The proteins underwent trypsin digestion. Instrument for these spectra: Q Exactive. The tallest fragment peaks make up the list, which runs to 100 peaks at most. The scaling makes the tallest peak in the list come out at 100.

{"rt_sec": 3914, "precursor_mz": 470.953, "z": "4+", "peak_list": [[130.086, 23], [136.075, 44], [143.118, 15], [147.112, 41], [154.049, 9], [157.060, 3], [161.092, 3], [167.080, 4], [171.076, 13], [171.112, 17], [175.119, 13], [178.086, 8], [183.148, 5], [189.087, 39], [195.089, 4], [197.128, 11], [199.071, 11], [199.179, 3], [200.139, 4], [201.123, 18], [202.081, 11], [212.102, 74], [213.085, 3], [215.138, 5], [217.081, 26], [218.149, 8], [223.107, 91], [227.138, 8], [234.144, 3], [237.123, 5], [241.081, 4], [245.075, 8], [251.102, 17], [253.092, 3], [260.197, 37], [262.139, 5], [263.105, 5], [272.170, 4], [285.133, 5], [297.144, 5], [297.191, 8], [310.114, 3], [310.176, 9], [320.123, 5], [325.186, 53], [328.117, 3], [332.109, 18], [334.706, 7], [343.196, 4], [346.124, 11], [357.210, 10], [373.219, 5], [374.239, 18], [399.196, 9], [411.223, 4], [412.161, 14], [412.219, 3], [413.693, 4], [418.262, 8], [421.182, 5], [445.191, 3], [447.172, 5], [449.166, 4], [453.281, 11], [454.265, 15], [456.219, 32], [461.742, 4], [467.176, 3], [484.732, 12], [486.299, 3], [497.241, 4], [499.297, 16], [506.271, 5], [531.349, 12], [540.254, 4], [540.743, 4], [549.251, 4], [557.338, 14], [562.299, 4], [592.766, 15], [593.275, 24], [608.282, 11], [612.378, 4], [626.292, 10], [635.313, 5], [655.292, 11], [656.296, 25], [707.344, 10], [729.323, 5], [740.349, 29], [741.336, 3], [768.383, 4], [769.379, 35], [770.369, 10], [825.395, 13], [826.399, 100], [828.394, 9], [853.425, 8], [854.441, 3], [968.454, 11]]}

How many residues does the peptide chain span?
16 residues.

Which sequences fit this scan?
1) SYSEETSEDIFHGHDK 0.99

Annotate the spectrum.
130.086,y1-NH3
136.075,imm Y
147.112,y1
223.107,a2
251.102,b2
262.139,y2
297.144,y5^2
310.114,int(GHD)
320.123,b3-H2O
332.109,int(SED)
346.124,int(SEE)
399.196,y3
445.191,int(SEDI)
447.172,int(SEET)
449.166,b4-H2O
456.219,y4
467.176,b4
484.732,y8^2
540.254,y9-H2O^2
540.743,y9-NH3^2
549.251,y9^2
592.766,y10^2
593.275,y5
740.349,y6
853.425,y7
968.454,y8

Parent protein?
COPII coat assembly protein SEC16 (SEC16, P48415), residues 368 to 383.

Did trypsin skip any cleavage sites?
No missed sites.

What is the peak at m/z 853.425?
m/z 853.425 is due to y7, that is, the last 7 residues (IFHGHDK), charge 1+.